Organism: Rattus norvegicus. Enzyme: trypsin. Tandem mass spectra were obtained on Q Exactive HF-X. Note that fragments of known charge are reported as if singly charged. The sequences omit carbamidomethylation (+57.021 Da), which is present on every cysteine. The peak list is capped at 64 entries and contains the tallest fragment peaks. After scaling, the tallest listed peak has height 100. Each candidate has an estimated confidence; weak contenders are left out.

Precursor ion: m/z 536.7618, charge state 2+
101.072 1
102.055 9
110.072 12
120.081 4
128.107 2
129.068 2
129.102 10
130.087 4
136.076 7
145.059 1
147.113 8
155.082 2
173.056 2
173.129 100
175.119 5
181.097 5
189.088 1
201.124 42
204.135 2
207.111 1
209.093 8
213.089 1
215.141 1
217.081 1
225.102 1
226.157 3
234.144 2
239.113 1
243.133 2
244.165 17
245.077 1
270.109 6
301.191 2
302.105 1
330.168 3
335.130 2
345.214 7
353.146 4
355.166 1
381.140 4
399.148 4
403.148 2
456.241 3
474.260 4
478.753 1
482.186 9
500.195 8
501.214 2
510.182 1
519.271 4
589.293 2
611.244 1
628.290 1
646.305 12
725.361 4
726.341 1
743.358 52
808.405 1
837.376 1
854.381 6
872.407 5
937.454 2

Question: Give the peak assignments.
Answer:
m/z 147.11: y1
m/z 244.17: y2
m/z 345.21: y3
m/z 474.26: y4
m/z 646.31: y6
m/z 743.36: y7
m/z 872.41: y8
m/z 201.12: b2
m/z 330.17: b3
m/z 129.10: y1-H2O
m/z 130.09: y1-NH3
m/z 226.16: y2-H2O
m/z 456.24: y4-H2O
m/z 628.29: y6-H2O
m/z 854.38: y8-H2O
m/z 173.13: a2
m/z 145.06: internal GD-CO
m/z 155.08: internal PG
m/z 173.06: internal GD
m/z 215.14: internal LE-CO
m/z 217.08: internal DE-CO
m/z 243.13: internal LE
m/z 245.08: internal DE
m/z 270.11: internal PGD
m/z 403.15: internal GDET
m/z 102.06: imm E

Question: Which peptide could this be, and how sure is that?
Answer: SLEPGDETPK
Reliability: 0.99
Runners-up: none